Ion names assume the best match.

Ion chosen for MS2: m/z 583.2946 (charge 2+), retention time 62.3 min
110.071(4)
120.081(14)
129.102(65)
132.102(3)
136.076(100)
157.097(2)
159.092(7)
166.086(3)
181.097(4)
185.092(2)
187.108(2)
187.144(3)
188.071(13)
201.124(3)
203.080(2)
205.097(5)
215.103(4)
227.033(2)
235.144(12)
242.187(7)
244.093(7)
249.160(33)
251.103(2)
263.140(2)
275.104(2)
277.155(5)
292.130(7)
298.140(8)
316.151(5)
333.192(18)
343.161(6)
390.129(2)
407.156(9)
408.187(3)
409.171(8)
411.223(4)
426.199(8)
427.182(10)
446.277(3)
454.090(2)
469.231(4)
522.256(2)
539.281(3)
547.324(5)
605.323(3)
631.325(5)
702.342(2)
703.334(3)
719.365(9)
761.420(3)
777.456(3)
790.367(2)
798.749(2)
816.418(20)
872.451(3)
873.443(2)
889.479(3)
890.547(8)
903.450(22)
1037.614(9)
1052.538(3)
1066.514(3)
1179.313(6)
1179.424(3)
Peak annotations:
132.102 → y1
136.076 → imm Y
159.092 → imm W
235.144 → a2
263.140 → b2
605.323 → y4
702.342 → y5-NH3
719.365 → y5
816.418 → y6
903.450 → y7
1066.514 → y8
Proposed peptides:
#1 VYSPNMRWI	99%
Modified residues: none | Molecular formula: C54H80N14O13S | Calculated monoisotopic mass: 1164.5750 Da | Precursor mass error: -0.3 ppm | Share of listed intensity explained: 34% | Species: Homo sapiens
Probable second peptide in the scan: IYQDVTLKW (2+), giving y1 205.097, b2 277.155, y2 333.192, y3 446.277, y4 547.324, y6 761.420, y7 889.479, y8 1052.538

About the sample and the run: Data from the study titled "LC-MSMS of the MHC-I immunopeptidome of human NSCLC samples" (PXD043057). The material is from Homo sapiens. The spectra come from peptides that were not subjected to protease digestion. Instrument used: orbitrap.